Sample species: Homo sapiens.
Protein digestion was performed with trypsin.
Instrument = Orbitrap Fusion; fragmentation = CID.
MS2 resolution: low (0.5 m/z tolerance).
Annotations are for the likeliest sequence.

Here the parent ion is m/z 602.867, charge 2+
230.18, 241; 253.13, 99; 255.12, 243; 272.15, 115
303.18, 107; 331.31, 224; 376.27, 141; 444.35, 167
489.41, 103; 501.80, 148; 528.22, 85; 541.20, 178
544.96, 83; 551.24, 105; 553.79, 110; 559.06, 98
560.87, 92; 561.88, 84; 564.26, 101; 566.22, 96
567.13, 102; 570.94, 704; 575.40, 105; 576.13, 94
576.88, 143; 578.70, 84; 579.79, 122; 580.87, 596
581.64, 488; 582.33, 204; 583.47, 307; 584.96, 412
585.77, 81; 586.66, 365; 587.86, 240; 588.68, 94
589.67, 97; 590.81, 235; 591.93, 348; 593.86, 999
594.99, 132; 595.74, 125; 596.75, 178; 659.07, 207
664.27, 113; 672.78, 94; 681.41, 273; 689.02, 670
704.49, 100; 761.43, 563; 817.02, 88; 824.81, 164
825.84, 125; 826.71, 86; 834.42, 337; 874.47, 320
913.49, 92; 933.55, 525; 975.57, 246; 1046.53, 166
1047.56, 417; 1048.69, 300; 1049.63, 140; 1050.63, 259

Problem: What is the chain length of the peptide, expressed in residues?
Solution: 8 residues.

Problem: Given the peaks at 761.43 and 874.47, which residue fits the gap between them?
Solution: The residue matching the gap of 113.04 is leucine or isoleucine (L/I), residue mass 113.08.

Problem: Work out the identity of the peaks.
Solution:
m/z 272.15: y2 +PR
m/z 541.20: y4 +K(+42.01)V
m/z 704.49: y5 +Y
m/z 761.43: y6 +G
m/z 874.47: y7 +I
m/z 331.31: b1 +(+229.16)-T
m/z 444.35: b2 +I
m/z 834.42: b5 +GYK(+42.01)
m/z 933.55: b6 +V
m/z 255.12: y2-17
m/z 303.18: a1
m/z 593.86: prec-18^2+

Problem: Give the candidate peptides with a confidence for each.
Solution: (+229.16)-TIGYK(+42.01)VPR (confidence 0.99)

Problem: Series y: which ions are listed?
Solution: y2, y4, y5, y6 and y7.

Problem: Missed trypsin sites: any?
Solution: None present.

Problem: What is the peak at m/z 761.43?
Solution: The ion at m/z 761.43 is y6, corresponding to the last 6 residues (GYKVPR), charge 1+.

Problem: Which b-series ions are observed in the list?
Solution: b1, b2, b5 and b6.